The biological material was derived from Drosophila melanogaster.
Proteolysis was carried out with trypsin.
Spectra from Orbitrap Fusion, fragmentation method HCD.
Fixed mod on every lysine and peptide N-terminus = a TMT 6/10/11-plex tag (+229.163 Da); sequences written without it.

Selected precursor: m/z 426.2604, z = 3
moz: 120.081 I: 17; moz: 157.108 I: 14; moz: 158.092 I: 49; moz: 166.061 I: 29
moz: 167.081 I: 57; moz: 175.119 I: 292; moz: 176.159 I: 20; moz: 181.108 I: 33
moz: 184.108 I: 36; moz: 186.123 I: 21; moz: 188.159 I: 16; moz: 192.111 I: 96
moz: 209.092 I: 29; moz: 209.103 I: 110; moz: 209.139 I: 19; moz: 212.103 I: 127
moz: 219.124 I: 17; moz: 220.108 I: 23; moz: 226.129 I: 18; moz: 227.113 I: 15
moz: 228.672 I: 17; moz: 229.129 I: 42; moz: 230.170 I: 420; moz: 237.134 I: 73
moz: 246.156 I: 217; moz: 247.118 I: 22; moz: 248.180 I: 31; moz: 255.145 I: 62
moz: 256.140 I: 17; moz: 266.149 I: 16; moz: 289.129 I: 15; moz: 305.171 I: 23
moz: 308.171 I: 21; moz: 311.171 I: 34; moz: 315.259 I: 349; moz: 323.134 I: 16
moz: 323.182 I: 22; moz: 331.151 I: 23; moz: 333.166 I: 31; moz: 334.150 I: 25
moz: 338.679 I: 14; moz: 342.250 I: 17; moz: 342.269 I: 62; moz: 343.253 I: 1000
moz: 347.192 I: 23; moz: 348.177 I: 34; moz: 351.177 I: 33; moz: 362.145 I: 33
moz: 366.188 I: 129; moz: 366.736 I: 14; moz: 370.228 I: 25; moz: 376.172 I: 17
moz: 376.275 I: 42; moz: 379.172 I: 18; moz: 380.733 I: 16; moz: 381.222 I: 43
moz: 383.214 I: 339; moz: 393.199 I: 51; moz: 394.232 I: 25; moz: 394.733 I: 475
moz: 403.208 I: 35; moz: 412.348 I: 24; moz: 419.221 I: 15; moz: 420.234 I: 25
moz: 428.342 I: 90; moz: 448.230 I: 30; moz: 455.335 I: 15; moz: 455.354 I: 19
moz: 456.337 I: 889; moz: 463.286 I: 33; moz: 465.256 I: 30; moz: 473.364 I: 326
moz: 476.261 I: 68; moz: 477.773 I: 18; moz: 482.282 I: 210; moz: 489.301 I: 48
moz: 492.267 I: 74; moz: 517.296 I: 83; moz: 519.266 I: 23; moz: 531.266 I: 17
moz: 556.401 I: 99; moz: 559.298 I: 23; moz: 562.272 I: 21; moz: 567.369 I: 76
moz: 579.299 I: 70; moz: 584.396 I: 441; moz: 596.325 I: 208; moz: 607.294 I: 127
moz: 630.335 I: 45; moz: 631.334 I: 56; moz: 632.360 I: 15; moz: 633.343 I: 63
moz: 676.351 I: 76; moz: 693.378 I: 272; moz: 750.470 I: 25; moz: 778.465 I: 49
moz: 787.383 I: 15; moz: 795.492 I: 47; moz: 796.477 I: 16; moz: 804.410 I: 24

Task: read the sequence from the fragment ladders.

In neutral form, the 3+ precursor at m/z 426.2604 has a mass of 1275.759 Da.

y ladder (C-terminus first), start = water + proton (19.018):
y1 175.119: +156.101 = R
y2 246.156: +71.037 = A
y3 383.214: +137.058 = H
y4 482.282: +99.068 = V
y5 596.325: +114.043 = N
y6 693.378: +97.053 = P
Remainder from the last y ion to MH+: 583.39 = residues not identified by this step

b ladder, read from the N-terminal end, beginning with a proton (1.007):
b1 343.253: +342.246 = L/I with the terminal +229.16
b2 456.337: +113.084 = L/I
b3 584.396: +128.059 = Q
b5 795.492: +211.096 = a mass that would fit N + P

The matching sequence is ILQPNVHAR, which has a calculated mass of 1275.761 Da. The mass differences alone cannot distinguish L from I.

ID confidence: very strong, 99%
Peak annotations: 343.253 is b1, 456.337 is b2, 584.396 is b3, 230.170 is cleaved tag, 315.259 is a1, 383.214 is y3, 175.119 is y1, 693.378 is y6, 246.156 is y2, 482.282 is y4, 596.325 is y5, 366.188 is y3-NH3, 212.103 is PN internal, 209.103 is HA internal, 556.401 is a3, 192.111 is y3 2+, 428.342 is a2, 567.369 is b3-NH3, 676.351 is y6-NH3, 237.134 is VH internal, 579.299 is y5-NH3, 778.465 is b5-NH3, 158.092 is y1-NH3, 795.492 is b5, 229.129 is y2-NH3, 184.108 is PN-CO internal, 311.171 is PNV internal, 181.108 is HA-CO internal, 351.177 is NVH internal, 448.230 is PNVH internal, 465.256 is y4-NH3, 804.410 is y7-NH3, 347.192 is y6 2+, 519.266 is PNVHA internal, 308.171 is VHA internal, 209.139 is VH-CO internal, 338.679 is y6-NH3 2+, 157.108 is y1-H2O